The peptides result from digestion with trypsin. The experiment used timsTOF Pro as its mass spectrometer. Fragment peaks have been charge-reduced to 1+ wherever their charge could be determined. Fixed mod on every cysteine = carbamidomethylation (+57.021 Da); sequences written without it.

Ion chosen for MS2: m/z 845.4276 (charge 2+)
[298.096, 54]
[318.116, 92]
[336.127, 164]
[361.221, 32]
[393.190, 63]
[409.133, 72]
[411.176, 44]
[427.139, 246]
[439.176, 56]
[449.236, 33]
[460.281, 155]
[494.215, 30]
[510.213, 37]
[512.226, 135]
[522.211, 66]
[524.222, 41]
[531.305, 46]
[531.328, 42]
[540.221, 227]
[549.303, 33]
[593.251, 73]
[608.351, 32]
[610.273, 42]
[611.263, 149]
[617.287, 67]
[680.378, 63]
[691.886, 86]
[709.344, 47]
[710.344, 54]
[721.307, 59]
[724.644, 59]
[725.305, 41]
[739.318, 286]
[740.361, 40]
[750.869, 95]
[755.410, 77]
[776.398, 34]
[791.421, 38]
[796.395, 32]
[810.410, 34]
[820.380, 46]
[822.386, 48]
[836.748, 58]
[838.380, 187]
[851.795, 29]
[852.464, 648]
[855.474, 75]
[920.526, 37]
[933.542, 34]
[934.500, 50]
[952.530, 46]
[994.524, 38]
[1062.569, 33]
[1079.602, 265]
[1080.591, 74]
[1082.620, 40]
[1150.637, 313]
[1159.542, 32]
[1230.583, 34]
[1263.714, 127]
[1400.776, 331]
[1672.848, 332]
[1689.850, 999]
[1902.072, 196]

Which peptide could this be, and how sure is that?
ECHLAQVPSHAVVSR
Match confidence: 99%

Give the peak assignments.
ion	m/z
prec	1689.850
y8	852.464
y13	1400.776
y11	1150.637
b6	739.318
y10	1079.602
b3	427.139
b4	540.221
b7	838.380
y4	460.281
b5	611.263
a4	512.226
y12	1263.714
y13-H2O²⁺	691.886
y7	755.410
b5-H2O	593.251
b3-H2O	409.133
b4-H2O	522.211
internal PSHA	393.190
b6-H2O	721.307
internal CH	298.096
y9-NH3	934.500
y10-H2O²⁺	531.305
b7-H2O	820.380
b7-NH3²⁺	411.176
y5	531.328
y9-H2O	933.542
b11	1230.583
y10-NH3	1062.569
b10	1159.542
y3	361.221

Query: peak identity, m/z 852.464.
m/z 852.464, ion y8, the last 8 residues (PSHAVVSR), charge 1+.